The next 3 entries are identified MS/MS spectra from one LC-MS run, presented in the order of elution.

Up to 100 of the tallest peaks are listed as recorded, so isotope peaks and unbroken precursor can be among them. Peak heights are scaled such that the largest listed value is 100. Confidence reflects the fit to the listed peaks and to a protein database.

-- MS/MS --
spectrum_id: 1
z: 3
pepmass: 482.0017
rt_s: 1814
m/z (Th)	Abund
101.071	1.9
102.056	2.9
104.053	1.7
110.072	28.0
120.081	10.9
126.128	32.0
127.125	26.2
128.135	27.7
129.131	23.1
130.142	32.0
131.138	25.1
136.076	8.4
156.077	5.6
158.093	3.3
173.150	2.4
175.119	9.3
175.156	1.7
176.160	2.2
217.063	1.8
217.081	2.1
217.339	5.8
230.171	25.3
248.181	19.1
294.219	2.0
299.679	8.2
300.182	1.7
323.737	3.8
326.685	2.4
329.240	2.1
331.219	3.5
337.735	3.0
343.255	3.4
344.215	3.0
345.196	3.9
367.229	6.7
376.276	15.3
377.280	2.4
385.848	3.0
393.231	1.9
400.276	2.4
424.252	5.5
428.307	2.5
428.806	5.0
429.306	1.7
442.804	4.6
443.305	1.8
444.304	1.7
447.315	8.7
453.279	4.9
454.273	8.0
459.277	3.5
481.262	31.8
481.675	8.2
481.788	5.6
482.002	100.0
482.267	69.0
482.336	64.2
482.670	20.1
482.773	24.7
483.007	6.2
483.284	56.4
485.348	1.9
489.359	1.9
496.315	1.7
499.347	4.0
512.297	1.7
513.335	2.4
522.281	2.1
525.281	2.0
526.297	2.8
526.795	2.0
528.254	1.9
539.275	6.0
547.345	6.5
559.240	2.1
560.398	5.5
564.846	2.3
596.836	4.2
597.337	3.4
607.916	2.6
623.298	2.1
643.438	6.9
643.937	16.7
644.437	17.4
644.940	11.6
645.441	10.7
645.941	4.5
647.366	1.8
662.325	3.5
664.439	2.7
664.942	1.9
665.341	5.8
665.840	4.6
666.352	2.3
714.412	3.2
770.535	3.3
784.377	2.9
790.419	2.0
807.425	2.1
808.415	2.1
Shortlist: {"[TMT6plex]-K[TMT6plex]SPLLAK[TMT6plex]": "90%"}
Protein's organism: Rattus norvegicus
Precursor neutral mass: 1442.983 Da
Ions assigned: reporter ion at 126.128, reporter ion at 127.125, reporter ion at 128.135, reporter ion at 129.131, reporter ion at 130.142, reporter ion at 131.138, cleaved tag at 230.171, b1²⁺ at 294.219, b2²⁺ at 337.735, y1 at 376.276, y1 iso1 at 377.280, y2-H2O at 429.306, b4²⁺ at 442.804, b4²⁺ iso1 at 443.305, y2 at 447.315, prec³⁺ at 482.002, prec³⁺ iso1 at 482.336, prec³⁺ iso2 at 482.670, prec³⁺ iso3 at 483.007, b5²⁺ at 499.347, y3 at 560.398, y5 at 770.535

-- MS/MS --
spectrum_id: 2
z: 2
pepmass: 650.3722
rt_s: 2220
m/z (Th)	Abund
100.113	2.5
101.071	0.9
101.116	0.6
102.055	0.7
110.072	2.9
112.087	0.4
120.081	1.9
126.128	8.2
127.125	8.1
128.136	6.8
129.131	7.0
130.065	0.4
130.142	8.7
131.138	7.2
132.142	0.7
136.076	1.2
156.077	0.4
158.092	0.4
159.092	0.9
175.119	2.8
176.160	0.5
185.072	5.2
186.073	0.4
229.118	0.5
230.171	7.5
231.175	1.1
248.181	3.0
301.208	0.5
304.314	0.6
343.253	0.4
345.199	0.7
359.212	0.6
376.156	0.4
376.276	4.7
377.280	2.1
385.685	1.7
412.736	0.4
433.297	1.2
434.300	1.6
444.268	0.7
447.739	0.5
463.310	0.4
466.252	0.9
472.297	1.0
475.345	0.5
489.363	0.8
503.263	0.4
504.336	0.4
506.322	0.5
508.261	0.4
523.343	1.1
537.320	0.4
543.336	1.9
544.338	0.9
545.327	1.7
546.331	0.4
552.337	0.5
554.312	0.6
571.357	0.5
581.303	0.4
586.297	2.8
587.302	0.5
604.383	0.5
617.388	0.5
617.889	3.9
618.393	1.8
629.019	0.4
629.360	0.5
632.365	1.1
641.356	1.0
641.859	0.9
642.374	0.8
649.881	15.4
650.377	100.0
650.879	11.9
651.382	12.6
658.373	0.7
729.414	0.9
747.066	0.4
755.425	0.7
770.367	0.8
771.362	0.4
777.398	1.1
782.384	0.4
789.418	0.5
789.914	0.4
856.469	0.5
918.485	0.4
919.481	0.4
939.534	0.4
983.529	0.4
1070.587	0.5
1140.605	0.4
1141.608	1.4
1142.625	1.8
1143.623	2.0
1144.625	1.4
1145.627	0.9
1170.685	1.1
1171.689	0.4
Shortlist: {"[TMT6plex]-SLNNAPLWR": "90%"}
Protein's organism: Rattus norvegicus
Precursor neutral mass: 1298.730 Da
Ions assigned: immonium R-NH3 at 112.087, reporter ion at 126.128, reporter ion at 127.125, reporter ion at 128.136, reporter ion at 129.131, reporter ion at 130.142, reporter ion at 131.138, reporter ion iso1 at 132.142, y1-NH3 at 158.092, immonium W at 159.092, y1 at 175.119, cleaved tag at 230.171, cleaved tag iso1 at 231.175, y4-NH3 at 554.312, prec-H2O²⁺ at 641.356, prec-H2O²⁺ iso1 at 641.859, y5 at 642.374, prec²⁺ at 650.377, prec²⁺ iso1 at 650.879, prec²⁺ iso2 at 651.382, b4 at 658.373, b5 at 729.414, b7 at 939.534, y8 at 983.529

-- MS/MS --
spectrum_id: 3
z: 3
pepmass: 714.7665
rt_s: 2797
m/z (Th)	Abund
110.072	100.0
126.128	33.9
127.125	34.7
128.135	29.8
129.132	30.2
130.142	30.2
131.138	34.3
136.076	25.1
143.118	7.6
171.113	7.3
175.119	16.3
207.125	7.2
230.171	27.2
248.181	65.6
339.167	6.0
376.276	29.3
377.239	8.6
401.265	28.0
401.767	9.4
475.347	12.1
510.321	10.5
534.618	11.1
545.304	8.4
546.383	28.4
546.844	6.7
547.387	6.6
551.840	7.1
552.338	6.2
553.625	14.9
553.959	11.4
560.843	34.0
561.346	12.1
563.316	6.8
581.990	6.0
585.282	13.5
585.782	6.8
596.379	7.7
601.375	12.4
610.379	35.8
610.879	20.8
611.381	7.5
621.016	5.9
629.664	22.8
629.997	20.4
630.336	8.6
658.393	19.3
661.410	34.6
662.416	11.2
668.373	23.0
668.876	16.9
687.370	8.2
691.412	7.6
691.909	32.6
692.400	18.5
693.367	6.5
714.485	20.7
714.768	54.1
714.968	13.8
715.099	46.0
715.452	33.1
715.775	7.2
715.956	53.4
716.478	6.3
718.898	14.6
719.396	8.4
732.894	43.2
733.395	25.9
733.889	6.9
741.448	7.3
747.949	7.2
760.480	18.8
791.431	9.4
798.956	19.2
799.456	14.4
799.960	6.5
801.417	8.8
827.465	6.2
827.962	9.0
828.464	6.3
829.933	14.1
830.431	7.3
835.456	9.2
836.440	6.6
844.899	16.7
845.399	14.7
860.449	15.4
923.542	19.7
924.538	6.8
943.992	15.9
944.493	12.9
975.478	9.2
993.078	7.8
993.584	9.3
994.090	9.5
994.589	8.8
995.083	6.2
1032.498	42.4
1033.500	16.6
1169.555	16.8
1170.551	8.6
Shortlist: {"[TMT6plex]-VK[TMT6plex]DFATVYVDAVK[TMT6plex]": "99%"}
Protein's organism: Rattus norvegicus
Precursor neutral mass: 2141.278 Da
Ions assigned: reporter ion at 126.128, reporter ion at 127.125, reporter ion at 128.135, reporter ion at 129.132, reporter ion at 130.142, reporter ion at 131.138, immonium Y at 136.076, cleaved tag at 230.171, y1 at 376.276, b3²⁺ at 401.265, b3²⁺ iso1 at 401.767, y2 at 475.347, b5²⁺ at 510.321, y3 at 546.383, y3 iso1 at 547.387, b6-H2O²⁺ at 551.840, b6-H2O²⁺ iso1 at 552.338, b6²⁺ at 560.843, b6²⁺ iso1 at 561.346, b7-H2O²⁺ at 601.375, b7²⁺ at 610.379, b7²⁺ iso1 at 610.879, b7²⁺ iso2 at 611.381, y4 at 661.410, y4 iso1 at 662.416, b8²⁺ at 691.909, prec³⁺ at 714.768, prec³⁺ iso1 at 715.099, b9²⁺ at 741.448, y5 at 760.480, b10²⁺ at 798.956, b10²⁺ iso1 at 799.456, b10²⁺ iso2 at 799.960, y6 at 923.542, y6 iso1 at 924.538

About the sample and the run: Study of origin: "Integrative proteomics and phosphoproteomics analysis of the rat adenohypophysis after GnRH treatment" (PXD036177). Species of origin: Rattus norvegicus. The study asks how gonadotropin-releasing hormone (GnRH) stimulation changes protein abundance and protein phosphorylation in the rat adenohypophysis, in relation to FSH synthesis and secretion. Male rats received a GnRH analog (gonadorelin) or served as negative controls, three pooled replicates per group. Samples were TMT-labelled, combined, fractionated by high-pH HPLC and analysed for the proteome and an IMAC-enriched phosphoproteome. Conditions of this sample: material: adenohypophysis; multiplexed conditions: negative control and GnRH (gonadorelin) treated. Protease used: trypsin. Peptides were fragmented with HCD and the spectra were recorded on Q Exactive HF.